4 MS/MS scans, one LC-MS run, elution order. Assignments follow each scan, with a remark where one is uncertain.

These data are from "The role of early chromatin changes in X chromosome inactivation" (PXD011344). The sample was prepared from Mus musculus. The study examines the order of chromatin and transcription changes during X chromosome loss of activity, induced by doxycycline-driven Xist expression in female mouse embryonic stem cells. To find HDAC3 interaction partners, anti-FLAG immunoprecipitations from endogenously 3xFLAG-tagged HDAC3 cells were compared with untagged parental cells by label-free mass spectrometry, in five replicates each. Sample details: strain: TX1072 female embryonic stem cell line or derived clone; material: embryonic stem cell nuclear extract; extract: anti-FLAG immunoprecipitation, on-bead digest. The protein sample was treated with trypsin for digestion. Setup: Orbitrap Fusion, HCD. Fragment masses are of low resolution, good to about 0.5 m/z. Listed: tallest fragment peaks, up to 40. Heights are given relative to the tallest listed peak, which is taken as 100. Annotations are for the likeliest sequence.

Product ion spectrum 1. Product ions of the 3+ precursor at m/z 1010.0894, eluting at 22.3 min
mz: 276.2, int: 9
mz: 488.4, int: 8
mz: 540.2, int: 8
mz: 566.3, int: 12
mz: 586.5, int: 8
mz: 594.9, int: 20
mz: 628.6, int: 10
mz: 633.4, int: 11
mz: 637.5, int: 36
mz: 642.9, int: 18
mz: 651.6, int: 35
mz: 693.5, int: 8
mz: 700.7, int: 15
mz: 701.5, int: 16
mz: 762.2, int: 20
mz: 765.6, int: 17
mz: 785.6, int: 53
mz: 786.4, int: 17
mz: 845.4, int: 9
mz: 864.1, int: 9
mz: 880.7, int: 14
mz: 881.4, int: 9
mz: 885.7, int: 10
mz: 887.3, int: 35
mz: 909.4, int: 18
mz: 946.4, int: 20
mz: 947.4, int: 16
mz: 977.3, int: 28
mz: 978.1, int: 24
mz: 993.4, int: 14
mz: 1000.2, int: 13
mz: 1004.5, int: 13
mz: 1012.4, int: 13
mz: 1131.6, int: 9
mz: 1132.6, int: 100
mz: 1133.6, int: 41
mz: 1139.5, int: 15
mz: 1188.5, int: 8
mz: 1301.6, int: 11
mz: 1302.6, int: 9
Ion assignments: 276.2 y2 +EK; 633.4 y5 +NNE; 762.2 y6 +E; 909.4 y7 +M(ox); 1139.5 y9 +ET; 864.1 y14(2+); 540.2 b4; 1131.6 b9; 566.3 b9(2+); 1188.5 b10 +G; 594.9 b10(2+); 1301.6 b11 +I; 651.6 b11(2+); 700.7 b12(2+) +V; 765.6 b13(2+) +E; 880.7 b15(2+) +DD; 993.4 y8-NH3; 1302.6 b11+i
Putative peptide: WTHDKYQGDGIVEDDEETM(ox)ENNEEK picked at isotope +1
Certainty: almost certain, 99%
Competing matches: none in contention
PTMs: oxidation on M19
Formula: C125H183N33O53S
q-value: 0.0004

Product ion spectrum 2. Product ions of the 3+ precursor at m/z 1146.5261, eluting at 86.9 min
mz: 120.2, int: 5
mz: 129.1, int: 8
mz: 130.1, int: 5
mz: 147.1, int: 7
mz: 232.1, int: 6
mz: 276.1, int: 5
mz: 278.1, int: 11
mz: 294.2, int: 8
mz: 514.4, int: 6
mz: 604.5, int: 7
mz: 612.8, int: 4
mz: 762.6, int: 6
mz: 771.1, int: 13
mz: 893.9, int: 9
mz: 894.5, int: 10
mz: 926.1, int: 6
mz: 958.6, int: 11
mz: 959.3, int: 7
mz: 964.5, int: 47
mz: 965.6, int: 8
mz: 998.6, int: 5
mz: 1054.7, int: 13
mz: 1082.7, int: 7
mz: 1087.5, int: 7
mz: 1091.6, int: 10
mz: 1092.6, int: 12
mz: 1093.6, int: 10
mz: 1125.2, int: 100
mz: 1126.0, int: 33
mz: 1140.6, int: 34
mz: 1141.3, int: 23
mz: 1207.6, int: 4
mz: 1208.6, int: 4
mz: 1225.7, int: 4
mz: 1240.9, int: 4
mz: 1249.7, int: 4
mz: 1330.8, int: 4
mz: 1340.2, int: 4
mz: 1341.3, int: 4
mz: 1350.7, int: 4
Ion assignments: 147.1 y1 +K; 294.2 y2 +M(ox); 958.6 y8; 1087.5 y9 +E; 612.8 y10(2+) +H; 1125.2 y20(2+); 964.5 b8; 1092.6 b9 +Q; 1240.9 b22(2+); 129.1 y1-H2O; 1207.6 y10-NH3; 1140.6 parent-H2O(3+); 965.6 b8+i; 1093.6 b9+i
Putative peptide: FRCPEALFQPSFLGMESCGIHETTFN(deam)SIM(ox)K
Certainty: more likely than not, 75%
Competing matches: something unlisted [less likely, 25%]

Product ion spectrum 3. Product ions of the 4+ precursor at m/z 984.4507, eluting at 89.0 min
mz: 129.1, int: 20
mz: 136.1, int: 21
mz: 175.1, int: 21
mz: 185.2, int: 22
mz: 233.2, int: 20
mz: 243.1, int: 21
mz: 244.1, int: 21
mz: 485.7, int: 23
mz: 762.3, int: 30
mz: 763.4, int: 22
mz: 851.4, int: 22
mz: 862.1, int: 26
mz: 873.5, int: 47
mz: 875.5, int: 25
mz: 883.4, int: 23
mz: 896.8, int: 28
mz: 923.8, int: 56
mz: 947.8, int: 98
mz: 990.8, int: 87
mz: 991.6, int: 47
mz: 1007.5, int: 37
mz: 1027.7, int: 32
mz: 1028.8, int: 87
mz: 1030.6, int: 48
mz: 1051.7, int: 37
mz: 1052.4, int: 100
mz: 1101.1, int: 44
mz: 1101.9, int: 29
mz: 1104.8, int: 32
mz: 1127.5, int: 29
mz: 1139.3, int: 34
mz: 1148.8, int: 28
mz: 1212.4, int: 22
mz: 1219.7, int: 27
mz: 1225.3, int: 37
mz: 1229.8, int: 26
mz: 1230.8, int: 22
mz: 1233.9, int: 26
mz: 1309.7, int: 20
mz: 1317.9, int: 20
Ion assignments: 175.1 y1 +R; 862.1 y21(3+); 923.8 y23(3+) +AN; 947.8 y24(3+) +A; 990.8 y25(3+) +E; 1101.1 y28(3+) +FAL; 1139.3 y29(3+) +N; 1225.3 y31(3+) +EE; 851.4 b7; 1148.8 b20(2+); 1212.4 b21(2+) +Q; 243.1 b2-H2O; 762.3 b6-H2O; 233.2 a2; 136.1 imm. Y
Putative peptide: EMEENFALEAANYQDTIGRLQDEIQNM(ox)KEEMAR picked at isotope +2
Certainty: more likely than not, 65%
Competing matches: EMEENFALEAANYQDTIGRLQDEIQNMKEEM(ox)AR picked at isotope +2 [less likely, 15%]; something unlisted [less likely, 20%]
Localization is not certain.

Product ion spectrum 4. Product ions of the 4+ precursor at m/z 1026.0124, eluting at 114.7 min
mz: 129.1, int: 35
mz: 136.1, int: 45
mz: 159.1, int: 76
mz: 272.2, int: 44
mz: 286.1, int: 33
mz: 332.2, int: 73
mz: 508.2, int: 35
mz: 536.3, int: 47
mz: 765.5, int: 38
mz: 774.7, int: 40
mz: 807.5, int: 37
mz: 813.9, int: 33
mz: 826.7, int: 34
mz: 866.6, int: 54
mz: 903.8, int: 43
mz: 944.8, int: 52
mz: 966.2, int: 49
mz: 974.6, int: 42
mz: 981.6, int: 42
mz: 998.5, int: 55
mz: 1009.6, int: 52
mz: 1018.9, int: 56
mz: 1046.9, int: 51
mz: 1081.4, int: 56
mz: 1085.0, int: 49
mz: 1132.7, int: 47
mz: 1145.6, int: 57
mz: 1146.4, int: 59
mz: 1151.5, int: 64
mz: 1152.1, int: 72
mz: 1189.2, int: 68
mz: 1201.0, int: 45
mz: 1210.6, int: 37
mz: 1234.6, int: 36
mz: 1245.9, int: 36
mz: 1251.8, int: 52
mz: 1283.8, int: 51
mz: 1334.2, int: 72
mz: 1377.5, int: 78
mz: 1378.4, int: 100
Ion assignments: 765.5 y7; 981.6 y9 +ES; 866.6 y15(2+); 1081.4 y18(2+) +MWI; 1145.6 y19(2+) +Q; 1377.5 y23(2+); 1151.5 y31(3+); 1189.2 y32(3+) +I; 536.3 b4; 1234.6 b12; 136.1 imm. Y; 159.1 imm. W
Putative peptide: YSVWIGGSILASLSTFQQMWISKQEYDESGPSIVHR picked at isotope +1
Certainty: highly likely, 85%
Competing matches: something unlisted [less likely, 15%]
PTMs: none
Formula: C186H279N47O56S